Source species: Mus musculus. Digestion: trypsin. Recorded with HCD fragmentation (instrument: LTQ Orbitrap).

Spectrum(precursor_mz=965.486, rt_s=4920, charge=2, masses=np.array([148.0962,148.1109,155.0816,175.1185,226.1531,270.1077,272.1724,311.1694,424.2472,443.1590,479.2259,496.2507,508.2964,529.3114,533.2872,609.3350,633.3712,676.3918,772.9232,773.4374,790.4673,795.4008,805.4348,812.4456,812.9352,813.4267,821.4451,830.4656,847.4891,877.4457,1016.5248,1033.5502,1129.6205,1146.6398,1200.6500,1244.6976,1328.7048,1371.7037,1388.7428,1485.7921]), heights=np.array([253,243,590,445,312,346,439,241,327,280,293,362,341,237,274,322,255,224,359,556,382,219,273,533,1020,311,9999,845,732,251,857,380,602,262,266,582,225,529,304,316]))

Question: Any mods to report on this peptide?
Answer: Yes, it carries acetylation on the N-terminus.

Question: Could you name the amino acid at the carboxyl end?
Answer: The residue is arginine (R).

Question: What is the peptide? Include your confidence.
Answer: [+42.0106]-MDPGVGNALGEGPPAPRPR
Match confidence: 0.99

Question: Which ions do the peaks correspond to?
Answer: 821.4451 y17++, 812.9352 y17-NH3++, 1016.5248 y10-NH3+, 830.4656 y8-NH3+, 847.4891 y8+, 1129.6205 y11-NH3+, 155.0816 int PG, 773.4374 y7-NH3+, 812.4456 y17-H2O++, 1371.7037 y14-NH3+, 175.1185 y1+, 272.1724 y2+, 790.4673 y7+, 1033.5502 y10+, 496.2507 int PGVGNA, 772.9232 y16++, 270.1077 int DPG, 508.2964 y4-NH3+, 609.3350 y12++, 1388.7428 y14+, 443.1590 b4+, 1200.6500 y12-NH3+, 1146.6398 y11+, 311.1694 int PGVG, 676.3918 y6-NH3+